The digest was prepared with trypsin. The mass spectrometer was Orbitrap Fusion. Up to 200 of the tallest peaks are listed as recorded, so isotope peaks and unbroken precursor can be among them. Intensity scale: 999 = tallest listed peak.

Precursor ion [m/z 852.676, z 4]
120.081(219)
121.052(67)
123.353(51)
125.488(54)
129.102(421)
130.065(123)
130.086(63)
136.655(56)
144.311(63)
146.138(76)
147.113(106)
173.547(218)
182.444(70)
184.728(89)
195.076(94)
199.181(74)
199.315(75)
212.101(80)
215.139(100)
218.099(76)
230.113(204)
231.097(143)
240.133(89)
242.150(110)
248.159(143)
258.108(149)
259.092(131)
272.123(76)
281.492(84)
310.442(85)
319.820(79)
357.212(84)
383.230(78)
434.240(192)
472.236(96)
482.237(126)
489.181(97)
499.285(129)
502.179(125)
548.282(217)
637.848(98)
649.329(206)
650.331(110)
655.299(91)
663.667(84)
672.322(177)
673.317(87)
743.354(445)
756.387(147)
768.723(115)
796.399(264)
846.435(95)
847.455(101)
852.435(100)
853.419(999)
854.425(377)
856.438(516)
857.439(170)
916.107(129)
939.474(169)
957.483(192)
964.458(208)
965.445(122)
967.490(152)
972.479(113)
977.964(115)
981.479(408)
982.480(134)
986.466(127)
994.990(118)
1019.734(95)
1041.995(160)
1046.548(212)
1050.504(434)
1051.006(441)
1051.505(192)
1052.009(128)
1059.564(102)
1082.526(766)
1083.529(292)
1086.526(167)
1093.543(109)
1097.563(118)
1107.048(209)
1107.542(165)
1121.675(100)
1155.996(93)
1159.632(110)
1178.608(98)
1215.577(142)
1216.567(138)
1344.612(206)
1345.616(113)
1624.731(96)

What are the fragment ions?
147.113 (y1), 248.159 (y2), 434.240 (y3), 548.282 (y4), 649.329 (y5), 796.399 (y6), 981.479 (y8), 1082.526 (y9), 847.455 (y14++), 357.212 (b3), 472.236 (b4), 672.322 (b6), 743.354 (b7), 856.438 (b8), 957.483 (b9), 1086.526 (b10), 1215.577 (b11), 1344.612 (b12), 986.466 (b17++), 1050.504 (b18++), 1107.048 (b19++), 129.102 (y1-H2O), 130.086 (y1-NH3), 964.458 (y8-NH3), 482.237 (y8-H2O++), 967.490 (y16-NH3++), 655.299 (b6-NH3), 939.474 (b9-H2O), 977.964 (b17-NH3++), 1041.995 (b18-NH3++), 212.101 (int TQ-H2O), 215.139 (int LT), 230.113 (int TQ), 231.097 (int TE), 242.150 (int IQ), 258.108 (int QE), 259.092 (int EE), 272.123 (int AEA), 489.181 (int TEEE), 499.285 (int IQEK), 120.081 (Imm-F), 650.331 (y5 isotope), 857.439 (b8 isotope), 982.480 (y8 isotope), 1051.006 (b18++ isotope), 1051.505 (b18++ 2nd isotope), 1052.009 (b18++ 3rd isotope), 1083.529 (y9 isotope), 1107.542 (b19++ isotope), 1345.616 (b12 isotope)

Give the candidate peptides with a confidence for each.
KIDDAEALTEEEIQEKEQLLTQGFTNWTK (confidence 99%)

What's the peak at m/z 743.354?
m/z: 743.354 | Ion: b7 | Description: the first 7 residues (KIDDAEA), charge 1+

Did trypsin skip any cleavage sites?
After K1 and K16; 2 in total.

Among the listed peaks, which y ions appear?
y1, y2, y3, y4, y5, y6, y8, y9 and y14.